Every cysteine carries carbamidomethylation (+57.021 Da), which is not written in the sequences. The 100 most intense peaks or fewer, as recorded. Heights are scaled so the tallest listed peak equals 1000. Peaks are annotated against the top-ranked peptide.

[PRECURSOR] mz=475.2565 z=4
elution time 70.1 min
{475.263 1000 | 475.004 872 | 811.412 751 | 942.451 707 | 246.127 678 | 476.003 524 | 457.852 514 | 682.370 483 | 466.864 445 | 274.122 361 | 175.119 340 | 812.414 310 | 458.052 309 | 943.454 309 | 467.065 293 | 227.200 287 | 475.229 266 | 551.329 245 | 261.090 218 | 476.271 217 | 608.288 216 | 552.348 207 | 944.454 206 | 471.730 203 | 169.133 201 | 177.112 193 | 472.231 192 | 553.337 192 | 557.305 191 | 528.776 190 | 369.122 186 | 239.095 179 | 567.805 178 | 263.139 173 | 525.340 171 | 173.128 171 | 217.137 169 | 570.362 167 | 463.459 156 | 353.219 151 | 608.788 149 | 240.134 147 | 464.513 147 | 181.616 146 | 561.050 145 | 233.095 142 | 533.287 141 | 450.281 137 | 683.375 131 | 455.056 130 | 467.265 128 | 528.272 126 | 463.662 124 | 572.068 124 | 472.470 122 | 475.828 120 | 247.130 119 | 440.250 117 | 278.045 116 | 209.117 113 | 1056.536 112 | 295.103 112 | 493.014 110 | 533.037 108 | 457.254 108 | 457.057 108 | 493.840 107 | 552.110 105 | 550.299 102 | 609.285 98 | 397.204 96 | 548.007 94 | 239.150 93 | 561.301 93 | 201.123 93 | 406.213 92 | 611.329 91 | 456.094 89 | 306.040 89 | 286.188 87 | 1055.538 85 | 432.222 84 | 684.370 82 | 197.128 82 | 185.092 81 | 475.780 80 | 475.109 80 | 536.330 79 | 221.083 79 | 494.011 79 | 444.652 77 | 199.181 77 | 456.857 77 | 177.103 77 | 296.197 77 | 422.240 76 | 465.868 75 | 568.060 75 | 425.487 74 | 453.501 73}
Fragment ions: {"175.119": "y1 +R", "450.281": "y3 +FK", "551.329": "y4 +T", "682.370": "y5 +M", "811.412": "y6 +E", "406.213": "y6++", "942.451": "y7 +M", "471.730": "y7++", "1055.538": "y8 +L", "528.272": "y8++", "608.288": "y9++ +C", "570.362": "b5", "422.240": "b7++ +LC", "286.188": "y2-NH3", "397.204": "y6-H2O++", "239.150": "b2-H2O", "240.134": "b2-NH3", "353.219": "b3-NH3", "177.112": "b3-NH3++", "440.250": "b4-NH3", "552.348": "b5-H2O", "553.337": "b5-NH3", "472.231": "y7++ isotope", "608.788": "y9++ isotope", "609.285": "y9++ 2nd isotope", "683.375": "y5 isotope", "812.414": "y6 isotope", "943.454": "y7 isotope", "944.454": "y7 2nd isotope", "1056.536": "y8 isotope"}
Best hit: QKISLLCLMEMTFKR (high, 99%)
Mods: only the fixed ones | Monoisotopic mass: 1896.9988 Da | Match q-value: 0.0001 | Source protein: 26S proteasome non-ATPase regulatory subunit 13 (Rpn9, Q7KMP8)

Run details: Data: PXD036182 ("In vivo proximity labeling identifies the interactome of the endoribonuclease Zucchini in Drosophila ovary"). Source species: Drosophila melanogaster. Experimental condition: material: ovary; genotype: transgenic Zucchini-TurboID; treatment: bait: Zucchini-TurboID; extract: streptavidin-enriched biotinylated peptides. The proteins had been digested by trypsin. The instrument was Orbitrap Eclipse, and the fragmentation method was HCD.